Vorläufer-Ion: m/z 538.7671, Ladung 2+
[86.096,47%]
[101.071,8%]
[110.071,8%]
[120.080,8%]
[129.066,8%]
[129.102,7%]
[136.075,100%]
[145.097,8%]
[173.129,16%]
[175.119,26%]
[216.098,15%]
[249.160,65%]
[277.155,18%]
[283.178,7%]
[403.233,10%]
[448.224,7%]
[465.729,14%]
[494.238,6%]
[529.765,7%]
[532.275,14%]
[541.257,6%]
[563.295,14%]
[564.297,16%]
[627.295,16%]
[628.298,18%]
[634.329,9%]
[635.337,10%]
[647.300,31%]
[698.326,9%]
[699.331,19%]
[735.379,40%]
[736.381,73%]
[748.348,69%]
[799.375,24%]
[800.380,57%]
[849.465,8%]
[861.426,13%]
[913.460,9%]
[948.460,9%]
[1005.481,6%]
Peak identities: {"y1": 175.119, "y3": 403.233, "y4": 532.275, "y5": 647.300, "y6": 748.348, "y7": 861.426, "y8": 948.460, "y9": 1005.481, "b2": 129.066, "b3": 216.098, "y8-18^2": 465.729, "y9-18^2": 494.238, "a2": 101.071, "precursor-18^2": 529.765, "Imm-L/I": 86.096}
Leading candidate: AGSLTDELDR
Estimated confidence: near certain
PTMs: none | Formula: C43H73N13O19 | Precursor mass error: +4.7 ppm | Share of listed intensity explained: 33% | Bond coverage: 8 of 9 | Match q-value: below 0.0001 | Neutral mass: 1075.520 Da | Order taken from the database: L8-D9

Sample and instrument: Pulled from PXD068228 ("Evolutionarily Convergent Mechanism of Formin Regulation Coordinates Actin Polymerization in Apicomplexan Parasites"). The sample material stems from Toxoplasma gondii ME49. The sample: strain: ME49; extract: in-gel tryptic digest. Digestion enzyme: trypsin. The mass spectrometer was Orbitrap Eclipse.